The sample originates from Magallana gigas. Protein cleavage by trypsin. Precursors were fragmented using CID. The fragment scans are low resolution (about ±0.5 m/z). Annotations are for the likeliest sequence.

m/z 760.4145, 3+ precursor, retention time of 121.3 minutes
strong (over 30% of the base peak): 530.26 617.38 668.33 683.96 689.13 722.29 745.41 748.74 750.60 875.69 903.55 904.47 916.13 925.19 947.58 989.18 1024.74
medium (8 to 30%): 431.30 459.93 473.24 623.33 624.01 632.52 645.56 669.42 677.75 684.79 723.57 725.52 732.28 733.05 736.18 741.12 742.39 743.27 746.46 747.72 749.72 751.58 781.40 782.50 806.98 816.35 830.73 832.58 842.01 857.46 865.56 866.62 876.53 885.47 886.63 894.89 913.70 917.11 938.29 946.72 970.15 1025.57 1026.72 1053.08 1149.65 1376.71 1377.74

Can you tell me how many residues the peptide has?
21 residues.

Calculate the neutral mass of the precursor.
Multiplying (m/z − 1.00728) by 3 gives a neutral mass of 2278.222 Da.

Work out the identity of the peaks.
431.30 = y4, 530.26 = y5, 617.38 = y6, 632.52 = b11^2, 689.13 = b12^2, 723.57 = b13-18^2, 732.28 = b13^2 or y14-18^2, 745.41 = y7, 746.46 = y7+i, 781.40 = b7-17, 782.50 = b7-17+i, 816.35 = y8, 866.62 = b16-18^2, 875.69 = b16^2, 885.47 = y9-18, 903.55 = y9, 904.47 = y9+i, 913.70 = y17^2, 916.13 = b17-18^2, 925.19 = b17^2, 970.15 = y18^2, 989.18 = b18^2, 1024.74 = b19^2, 1053.08 = b20^2, 1149.65 = b10, 1376.71 = b12, 1377.74 = b12+i

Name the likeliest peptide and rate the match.
NLLLLAC[Carbamidomethyl]HLTNISAQSVQAGR [firm, 99%]

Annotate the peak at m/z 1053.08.
What appears at m/z 1053.08 is b20^2, namely the first 20 residues (NLLLLACHLTNISAQSVQAG), charge 2+.

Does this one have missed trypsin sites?
None were missed.

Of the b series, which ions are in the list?
b10, b11, b12, b16, b17, b18, b19 and b20.

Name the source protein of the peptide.
Mitochondrial pyruvate carrier (A0A8W8JL13), residues 23 to 43.